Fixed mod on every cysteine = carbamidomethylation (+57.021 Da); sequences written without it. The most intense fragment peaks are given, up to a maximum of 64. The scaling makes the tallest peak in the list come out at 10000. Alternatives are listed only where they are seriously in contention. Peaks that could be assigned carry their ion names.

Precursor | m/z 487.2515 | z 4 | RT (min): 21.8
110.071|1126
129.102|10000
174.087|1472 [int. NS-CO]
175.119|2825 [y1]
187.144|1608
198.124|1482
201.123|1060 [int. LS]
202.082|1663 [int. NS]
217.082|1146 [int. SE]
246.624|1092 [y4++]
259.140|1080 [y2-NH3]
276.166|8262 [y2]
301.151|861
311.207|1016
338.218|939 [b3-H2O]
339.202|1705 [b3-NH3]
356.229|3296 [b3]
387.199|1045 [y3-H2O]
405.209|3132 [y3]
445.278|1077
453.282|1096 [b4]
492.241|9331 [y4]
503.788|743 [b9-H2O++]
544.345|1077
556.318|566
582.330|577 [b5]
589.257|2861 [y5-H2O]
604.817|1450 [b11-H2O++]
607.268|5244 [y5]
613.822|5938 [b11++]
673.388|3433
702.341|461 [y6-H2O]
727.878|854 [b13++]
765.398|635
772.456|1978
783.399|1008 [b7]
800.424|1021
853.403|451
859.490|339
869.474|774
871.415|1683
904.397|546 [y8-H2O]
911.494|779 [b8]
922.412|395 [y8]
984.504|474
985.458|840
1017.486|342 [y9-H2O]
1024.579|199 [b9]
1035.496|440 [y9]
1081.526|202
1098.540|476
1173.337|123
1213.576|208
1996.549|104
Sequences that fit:
- KINPENSKLSDLDSETR: 99%
PTMs: none
Precursor error: +0.8 ppm
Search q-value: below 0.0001
Source protein: Nuclear migration protein nudC (NUDC, Q9Y266)
Protein's organism: Homo sapiens
Order not fixed by the main ion series: K1-N3, N6-S7, S10-D11

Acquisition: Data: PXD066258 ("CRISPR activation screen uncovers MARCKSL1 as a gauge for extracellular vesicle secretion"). Species: Homo sapiens. Protein cleavage by trypsin. The method of fragmentation was HCD.